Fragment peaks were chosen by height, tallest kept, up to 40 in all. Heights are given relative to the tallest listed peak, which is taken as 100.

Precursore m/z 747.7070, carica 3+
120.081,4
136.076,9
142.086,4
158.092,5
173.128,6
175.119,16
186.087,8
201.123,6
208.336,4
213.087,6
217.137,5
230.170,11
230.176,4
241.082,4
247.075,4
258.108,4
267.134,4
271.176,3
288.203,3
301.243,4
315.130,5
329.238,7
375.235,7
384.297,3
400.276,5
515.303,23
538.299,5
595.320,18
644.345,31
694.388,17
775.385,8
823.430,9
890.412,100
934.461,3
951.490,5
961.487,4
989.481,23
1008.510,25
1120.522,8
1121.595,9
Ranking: {"[+229.1629]-VADEMDVMLGQEVGYSIR": "high"}
Modifications: a TMT 6/10/11-plex tag on the N-terminus | Elemental formula: C93[13C]4H158N23[15N]O32S2 | Precursor mass error: -1.3 ppm | Matched intensity: 91% | Species: Homo sapiens
Ions assigned:
136.076: immonium Y
158.092: y1-NH3
173.128: internal-SI-CO
175.119: y1
186.087: internal-GQ
201.123: internal-SI
230.170: tag ion
247.075: internal-MD
258.108: internal-QE
271.176: y2-NH3
288.203: y2
301.243: a1
315.130: internal-GQE
329.238: b1
375.235: y3
400.276: b2
515.303: b3
538.299: y4
595.320: y5
644.345: b4
694.388: y6
775.385: b5
823.430: y7
890.412: b6
934.461: y8-NH3
951.490: y8
961.487: a7
989.481: b7
1008.510: y9
1120.522: b8
1121.595: y10

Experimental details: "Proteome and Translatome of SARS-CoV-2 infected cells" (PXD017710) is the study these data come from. The origin of the sample is Homo sapiens. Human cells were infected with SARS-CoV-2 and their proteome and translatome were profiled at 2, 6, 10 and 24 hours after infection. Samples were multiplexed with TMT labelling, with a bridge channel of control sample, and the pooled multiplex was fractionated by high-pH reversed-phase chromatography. Conditions of this sample: run type: fraction series; material: cells; fraction: 2. enzyme=trypsin. The instrument in this experiment was Q Exactive HF; ions were fragmented by HCD.